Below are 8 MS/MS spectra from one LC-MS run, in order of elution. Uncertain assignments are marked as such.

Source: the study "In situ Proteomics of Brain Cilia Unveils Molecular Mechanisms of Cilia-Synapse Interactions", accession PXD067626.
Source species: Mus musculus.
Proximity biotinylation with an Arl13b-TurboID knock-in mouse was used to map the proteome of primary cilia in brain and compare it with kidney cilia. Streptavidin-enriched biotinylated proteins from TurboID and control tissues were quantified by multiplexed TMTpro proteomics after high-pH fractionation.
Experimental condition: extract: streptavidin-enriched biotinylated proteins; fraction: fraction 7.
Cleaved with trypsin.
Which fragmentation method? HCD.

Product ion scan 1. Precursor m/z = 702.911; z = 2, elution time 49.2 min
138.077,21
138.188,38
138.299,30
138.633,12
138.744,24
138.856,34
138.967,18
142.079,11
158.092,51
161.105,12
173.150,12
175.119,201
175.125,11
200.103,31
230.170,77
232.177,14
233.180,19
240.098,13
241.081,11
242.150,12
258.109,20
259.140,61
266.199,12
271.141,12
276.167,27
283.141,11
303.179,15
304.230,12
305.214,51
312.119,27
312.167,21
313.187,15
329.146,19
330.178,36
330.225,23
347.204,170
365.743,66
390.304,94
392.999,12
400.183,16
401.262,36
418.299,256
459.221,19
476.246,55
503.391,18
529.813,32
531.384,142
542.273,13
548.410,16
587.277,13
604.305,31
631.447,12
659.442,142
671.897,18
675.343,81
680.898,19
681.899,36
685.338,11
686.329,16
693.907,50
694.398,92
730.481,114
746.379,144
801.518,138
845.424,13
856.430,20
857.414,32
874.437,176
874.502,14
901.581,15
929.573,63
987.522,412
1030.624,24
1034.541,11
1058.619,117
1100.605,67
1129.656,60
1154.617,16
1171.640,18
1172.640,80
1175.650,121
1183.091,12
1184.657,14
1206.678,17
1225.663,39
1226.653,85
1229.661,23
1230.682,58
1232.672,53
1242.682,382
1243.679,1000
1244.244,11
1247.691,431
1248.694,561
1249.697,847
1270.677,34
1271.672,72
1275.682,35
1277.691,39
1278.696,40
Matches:
* [TMTpro]-LLQAAQEATR	0.99
Specificity: one end was not made by the enzyme
Assignments: {"987.522": "y9", "418.299": "b1", "175.119": "y1", "874.437": "y8", "347.204": "y3", "746.379": "y7", "531.384": "b2", "659.442": "b3", "801.518": "b5", "1058.619": "b7", "730.481": "b4", "390.304": "a1", "694.398": "p-NH3++", "675.343": "y6", "929.573": "b6", "259.140": "y2-NH3", "1129.656": "b8", "476.246": "y4", "158.092": "y1-NH3", "305.214": "cleaved tag", "693.907": "p-H2O++", "330.178": "y3-NH3", "857.414": "y8-NH3", "604.305": "y5", "276.167": "y2", "1030.624": "a7", "856.430": "y8-H2O", "329.146": "internal AQE", "459.221": "y4-NH3", "503.391": "a2", "400.183": "internal AAQE", "313.187": "internal LQA", "901.581": "a6", "587.277": "y5-NH3", "271.141": "internal QAA", "631.447": "a3"}

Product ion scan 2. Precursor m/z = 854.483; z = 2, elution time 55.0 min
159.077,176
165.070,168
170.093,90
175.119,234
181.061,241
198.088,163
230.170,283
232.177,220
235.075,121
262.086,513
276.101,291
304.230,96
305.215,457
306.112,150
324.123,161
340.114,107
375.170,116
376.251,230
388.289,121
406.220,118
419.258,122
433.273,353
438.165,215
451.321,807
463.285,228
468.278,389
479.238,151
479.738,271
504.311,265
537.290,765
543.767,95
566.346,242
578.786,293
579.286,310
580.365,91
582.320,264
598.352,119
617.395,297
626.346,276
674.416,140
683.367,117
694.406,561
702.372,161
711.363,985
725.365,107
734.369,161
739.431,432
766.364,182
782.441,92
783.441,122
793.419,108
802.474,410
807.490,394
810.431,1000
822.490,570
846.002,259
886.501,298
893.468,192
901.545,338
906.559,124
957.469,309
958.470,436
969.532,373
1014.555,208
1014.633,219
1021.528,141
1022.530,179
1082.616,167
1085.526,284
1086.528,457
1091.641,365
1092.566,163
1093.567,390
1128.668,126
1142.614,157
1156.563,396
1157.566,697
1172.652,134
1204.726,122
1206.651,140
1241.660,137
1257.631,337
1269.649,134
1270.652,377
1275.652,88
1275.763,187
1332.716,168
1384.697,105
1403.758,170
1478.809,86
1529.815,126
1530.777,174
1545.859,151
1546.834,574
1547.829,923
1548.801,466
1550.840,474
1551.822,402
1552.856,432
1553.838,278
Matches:
* [TMTpro]-ASYLFQQDK[TMTpro]	0.99
Specificity: one end was not made by the enzyme
Assignments: {"451.321": "y1", "694.406": "y3", "305.215": "cleaved tag", "739.431": "b4", "969.532": "y5", "1257.631": "b8", "886.501": "b5", "626.346": "b3", "566.346": "y2", "376.251": "b1", "463.285": "b2", "1014.555": "b6", "1332.716": "y8", "1082.616": "y6", "1142.614": "b7", "598.352": "a3"}

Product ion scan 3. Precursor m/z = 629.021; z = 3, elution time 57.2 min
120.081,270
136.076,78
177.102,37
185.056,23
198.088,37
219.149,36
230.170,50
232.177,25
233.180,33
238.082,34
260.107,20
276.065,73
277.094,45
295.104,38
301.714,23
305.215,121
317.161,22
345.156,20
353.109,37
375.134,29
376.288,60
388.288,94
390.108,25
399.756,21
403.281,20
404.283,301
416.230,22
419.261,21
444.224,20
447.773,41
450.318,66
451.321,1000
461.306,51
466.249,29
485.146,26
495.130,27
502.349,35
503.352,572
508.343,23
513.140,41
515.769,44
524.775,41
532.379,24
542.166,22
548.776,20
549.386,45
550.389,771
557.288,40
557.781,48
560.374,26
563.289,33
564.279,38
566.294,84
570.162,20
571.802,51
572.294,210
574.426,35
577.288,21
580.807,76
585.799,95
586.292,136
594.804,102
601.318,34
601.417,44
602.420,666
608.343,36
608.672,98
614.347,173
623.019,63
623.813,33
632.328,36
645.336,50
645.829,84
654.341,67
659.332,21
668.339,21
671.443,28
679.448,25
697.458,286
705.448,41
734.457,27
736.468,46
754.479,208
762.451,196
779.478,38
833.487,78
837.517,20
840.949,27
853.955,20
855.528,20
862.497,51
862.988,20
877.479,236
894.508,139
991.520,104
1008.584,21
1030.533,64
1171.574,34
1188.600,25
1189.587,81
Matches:
* [TMTpro]-VVVC[Carbamidomethyl]DNGT[Dehydrated]GFVK[TMTpro]	0.60
Assignments: {"451.321": "y1", "550.389": "y2", "602.420": "b3", "503.352": "b2", "404.283": "b1", "697.458": "y3", "120.081": "imm. F", "877.479": "b5", "754.479": "y4", "762.451": "b4", "305.215": "cleaved tag", "991.520": "b6", "276.065": "internal C[Carbamidomethyl]D", "1030.533": "b7-H2O", "623.019": "p-H2O+++", "376.288": "a1", "736.468": "y4-H2O", "447.773": "y6++", "198.088": "internal GT[Dehydrated]G", "574.426": "a3", "1171.574": "b9-NH3", "375.134": "internal VC[Carbamidomethyl]D", "734.457": "a4", "1188.600": "b9", "679.448": "y3-H2O", "390.108": "internal C[Carbamidomethyl]DN", "532.379": "y2-H2O", "419.261": "y5++", "1008.584": "y7", "260.107": "internal VC[Carbamidomethyl]", "837.517": "y5", "345.156": "internal GT[Dehydrated]GF"}

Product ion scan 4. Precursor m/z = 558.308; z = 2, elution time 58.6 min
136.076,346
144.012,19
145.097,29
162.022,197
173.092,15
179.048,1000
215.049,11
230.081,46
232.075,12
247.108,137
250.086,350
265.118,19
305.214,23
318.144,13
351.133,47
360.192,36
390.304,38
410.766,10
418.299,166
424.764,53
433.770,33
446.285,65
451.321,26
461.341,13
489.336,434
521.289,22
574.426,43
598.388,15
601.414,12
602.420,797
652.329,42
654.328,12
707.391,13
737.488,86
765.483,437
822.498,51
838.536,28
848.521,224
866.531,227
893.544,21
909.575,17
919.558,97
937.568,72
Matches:
* [TMTpro]-LALYTAC[Carbamidomethyl]	0.99
Specificity: one end was not made by the enzyme
Assignments: {"179.048": "y1", "602.420": "b3", "765.483": "b4", "489.336": "b2", "250.086": "y2", "136.076": "imm. Y", "866.531": "b5", "848.521": "b5-H2O", "418.299": "b1", "247.108": "internal YT-H2O", "919.558": "b6-H2O", "737.488": "a4", "937.568": "b6", "351.133": "y3", "574.426": "a3", "390.304": "a1", "145.097": "internal TA-CO", "838.536": "a5", "305.214": "cleaved tag", "265.118": "internal YT", "909.575": "a6", "173.092": "internal TA", "461.341": "a2", "232.075": "y2-H2O"}

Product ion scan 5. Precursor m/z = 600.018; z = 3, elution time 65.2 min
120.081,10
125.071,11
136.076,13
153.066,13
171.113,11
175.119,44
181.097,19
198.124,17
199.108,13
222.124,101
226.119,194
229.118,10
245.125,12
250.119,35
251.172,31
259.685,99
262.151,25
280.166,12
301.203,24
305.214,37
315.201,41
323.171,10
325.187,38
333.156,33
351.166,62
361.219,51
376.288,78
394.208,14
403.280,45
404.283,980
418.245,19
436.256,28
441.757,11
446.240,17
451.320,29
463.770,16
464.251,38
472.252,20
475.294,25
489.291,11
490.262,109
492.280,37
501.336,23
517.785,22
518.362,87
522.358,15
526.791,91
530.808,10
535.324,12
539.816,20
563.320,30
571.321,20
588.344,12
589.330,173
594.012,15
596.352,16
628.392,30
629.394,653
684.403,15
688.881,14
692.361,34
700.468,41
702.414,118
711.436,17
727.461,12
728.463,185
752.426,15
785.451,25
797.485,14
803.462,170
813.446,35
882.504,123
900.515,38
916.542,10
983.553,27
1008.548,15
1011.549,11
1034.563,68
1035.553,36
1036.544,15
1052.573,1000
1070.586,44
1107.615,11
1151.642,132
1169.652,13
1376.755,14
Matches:
* [TMTpro]-VPQVSTPT[Dehydrated]LVEVSR	0.70
* [TMTpro]-VPQVST[Dehydrated]PTLVEVSR	0.05
Assignments, assuming the first: {"1052.573": "y10-H2O", "404.283": "b1", "629.394": "b3", "226.119": "internal PQ", "728.463": "b4", "589.330": "y5", "1151.642": "y11-H2O", "882.504": "y8", "702.414": "y6", "490.262": "y4", "526.791": "y10-H2O++", "376.288": "a1", "361.219": "y3", "175.119": "y1", "1070.586": "y10", "700.468": "a4", "325.187": "internal PQV", "305.214": "cleaved tag", "492.280": "y9++", "983.553": "y9", "262.151": "y2", "785.451": "y7", "501.336": "b2", "472.252": "y4-H2O", "571.321": "y5-H2O", "181.097": "internal PT[Dehydrated]", "711.436": "b4-NH3", "198.124": "internal PQ-CO", "684.403": "y6-H2O", "594.012": "p-H2O+++", "797.485": "b5-H2O", "1376.755": "y13-H2O", "688.881": "y13-H2O++", "199.108": "internal TP", "1169.652": "y11", "245.125": "y2-NH3", "171.113": "internal TP-CO", "441.757": "y8++", "229.118": "internal VE", "916.542": "b6"}

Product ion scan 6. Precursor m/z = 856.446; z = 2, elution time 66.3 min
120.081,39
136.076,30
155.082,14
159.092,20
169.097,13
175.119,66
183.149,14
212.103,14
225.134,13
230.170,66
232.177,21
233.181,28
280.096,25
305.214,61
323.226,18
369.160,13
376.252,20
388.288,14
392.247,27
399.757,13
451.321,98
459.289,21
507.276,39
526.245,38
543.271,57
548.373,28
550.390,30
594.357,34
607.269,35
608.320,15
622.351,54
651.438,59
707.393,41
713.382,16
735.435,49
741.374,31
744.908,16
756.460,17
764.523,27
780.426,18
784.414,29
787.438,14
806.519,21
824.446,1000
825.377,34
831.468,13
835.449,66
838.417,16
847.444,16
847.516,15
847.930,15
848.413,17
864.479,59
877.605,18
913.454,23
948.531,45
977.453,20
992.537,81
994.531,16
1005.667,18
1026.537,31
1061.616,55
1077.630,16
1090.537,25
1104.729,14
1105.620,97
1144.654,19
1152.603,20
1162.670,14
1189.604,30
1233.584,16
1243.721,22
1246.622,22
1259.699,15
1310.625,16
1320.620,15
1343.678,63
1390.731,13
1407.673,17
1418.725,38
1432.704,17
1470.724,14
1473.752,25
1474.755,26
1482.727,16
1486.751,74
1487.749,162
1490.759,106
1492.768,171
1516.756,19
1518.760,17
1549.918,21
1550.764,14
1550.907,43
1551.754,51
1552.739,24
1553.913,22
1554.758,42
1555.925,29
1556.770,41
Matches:
* [TMTpro]-PGYLEQLPGMM[Oxidation]R	0.80
* [TMTpro]-PGYLEQLPGM[Oxidation]MR	0.15
Assignments, assuming the first: {"824.446": "p-CH4SO++", "1105.620": "b7", "992.537": "b6", "175.119": "y1", "305.214": "cleaved tag", "864.479": "b5", "543.271": "y5-CH4SO", "622.351": "b3", "735.435": "b4", "607.269": "y5", "594.357": "a3", "1026.537": "y9-CH4SO", "136.076": "imm. Y", "1189.604": "y10-CH4SO", "784.414": "y7-CH4SO", "1090.537": "y9", "913.454": "y8-CH4SO", "1246.622": "y11-CH4SO", "459.289": "b2", "977.453": "y8", "848.413": "y7", "1310.625": "y11", "1077.630": "a7", "847.444": "p-H2O++", "847.930": "p-NH3++", "1259.699": "b9", "1390.731": "b10"}

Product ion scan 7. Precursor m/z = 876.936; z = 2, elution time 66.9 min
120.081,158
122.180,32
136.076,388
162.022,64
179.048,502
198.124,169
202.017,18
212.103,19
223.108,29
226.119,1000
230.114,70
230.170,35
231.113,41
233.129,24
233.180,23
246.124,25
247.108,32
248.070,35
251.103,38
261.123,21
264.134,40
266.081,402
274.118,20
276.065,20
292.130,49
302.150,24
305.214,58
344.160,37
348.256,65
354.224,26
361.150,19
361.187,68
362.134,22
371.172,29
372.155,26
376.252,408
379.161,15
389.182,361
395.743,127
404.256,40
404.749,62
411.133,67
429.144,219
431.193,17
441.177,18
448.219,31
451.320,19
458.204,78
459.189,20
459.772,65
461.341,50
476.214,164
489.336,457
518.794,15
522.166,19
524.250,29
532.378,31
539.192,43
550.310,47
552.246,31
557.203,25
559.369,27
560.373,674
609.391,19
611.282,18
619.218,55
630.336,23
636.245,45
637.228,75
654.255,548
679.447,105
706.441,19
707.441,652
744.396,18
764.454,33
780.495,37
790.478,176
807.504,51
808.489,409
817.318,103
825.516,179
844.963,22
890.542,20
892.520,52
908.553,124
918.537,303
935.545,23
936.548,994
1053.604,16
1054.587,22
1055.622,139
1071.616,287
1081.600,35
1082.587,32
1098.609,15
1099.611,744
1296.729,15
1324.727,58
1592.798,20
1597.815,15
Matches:
* [TMTpro]-AIAFTQYPQYSC[Carbamidomethyl]	0.99
Specificity: one end was not made by the enzyme
Assignments: {"226.119": "internal PQ", "936.548": "b6", "1099.611": "b7", "560.373": "b3", "707.441": "b4", "654.255": "y5", "179.048": "y1", "489.336": "b2", "808.489": "b5", "376.252": "b1", "266.081": "y2", "136.076": "imm. Y", "389.182": "internal QYP", "918.537": "b6-H2O", "1071.616": "a7", "429.144": "y3", "790.478": "b5-H2O", "198.124": "internal PQ-CO", "476.214": "internal PQYS", "120.081": "imm. F", "908.553": "a6", "679.447": "a4", "817.318": "y6", "637.228": "y5-NH3", "230.114": "internal TQ", "411.133": "y3-H2O", "348.256": "a1", "305.214": "cleaved tag", "1324.727": "b9", "461.341": "a2", "292.130": "internal QY", "636.245": "y5-H2O", "539.192": "y4-H2O", "264.134": "internal QY-CO", "251.103": "internal YS", "780.495": "a5", "1081.600": "b7-H2O", "248.070": "y2-H2O", "1082.587": "b7-NH3", "532.378": "a3", "448.219": "internal AFTQ", "552.246": "internal YPQY", "223.108": "internal YS-CO", "557.203": "y4", "233.129": "internal YP-CO", "261.123": "internal YP", "361.150": "internal QYS-H2O", "212.103": "internal TQ-H2O", "379.161": "internal QYS", "1296.729": "a9"}

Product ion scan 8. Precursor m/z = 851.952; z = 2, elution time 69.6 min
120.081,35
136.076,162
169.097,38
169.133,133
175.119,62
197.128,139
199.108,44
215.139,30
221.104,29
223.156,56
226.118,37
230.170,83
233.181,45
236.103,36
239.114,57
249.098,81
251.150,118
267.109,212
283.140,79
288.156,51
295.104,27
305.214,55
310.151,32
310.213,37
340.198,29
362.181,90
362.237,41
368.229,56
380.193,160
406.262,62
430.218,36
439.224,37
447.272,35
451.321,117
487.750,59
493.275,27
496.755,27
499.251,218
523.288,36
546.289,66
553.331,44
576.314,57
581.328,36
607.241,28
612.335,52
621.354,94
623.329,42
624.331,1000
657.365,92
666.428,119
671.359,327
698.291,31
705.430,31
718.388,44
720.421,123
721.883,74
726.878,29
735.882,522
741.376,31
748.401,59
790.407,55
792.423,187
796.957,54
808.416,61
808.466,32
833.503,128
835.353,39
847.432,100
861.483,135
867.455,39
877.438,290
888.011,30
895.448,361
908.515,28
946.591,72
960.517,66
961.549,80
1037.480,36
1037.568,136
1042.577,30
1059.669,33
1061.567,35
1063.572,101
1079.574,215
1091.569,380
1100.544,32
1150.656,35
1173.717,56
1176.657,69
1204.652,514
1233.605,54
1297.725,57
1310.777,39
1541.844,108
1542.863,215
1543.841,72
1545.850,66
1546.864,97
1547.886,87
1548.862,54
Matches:
* [TMTpro]-GFDPSSPVLHELT	0.99
Specificity: one end was not made by the enzyme
Assignments: {"624.331": "b3", "735.882": "b11++", "1204.652": "b9", "1091.569": "b8", "895.448": "b6", "671.359": "b10++", "877.438": "b6-H2O", "499.251": "y4", "1079.574": "y10", "267.109": "internal HE", "792.423": "b12++", "380.193": "internal LHE", "197.128": "internal PV", "169.133": "internal PV-CO", "251.150": "internal LH", "1063.572": "a8", "362.181": "internal LHE-H2O", "249.098": "internal HE-H2O", "1176.657": "a9", "808.416": "b5", "239.114": "internal HE-CO", "576.314": "internal PVLHE", "223.156": "internal LH-CO", "305.214": "cleaved tag", "790.407": "b5-H2O", "612.335": "y5", "362.237": "b1", "867.455": "a6", "310.213": "internal PVL", "581.328": "internal PSSPVL", "447.272": "internal PVLH", "120.081": "imm. F", "1061.567": "y10-H2O", "215.139": "y2-H2O", "726.878": "b11-H2O++", "493.275": "internal LHEL"}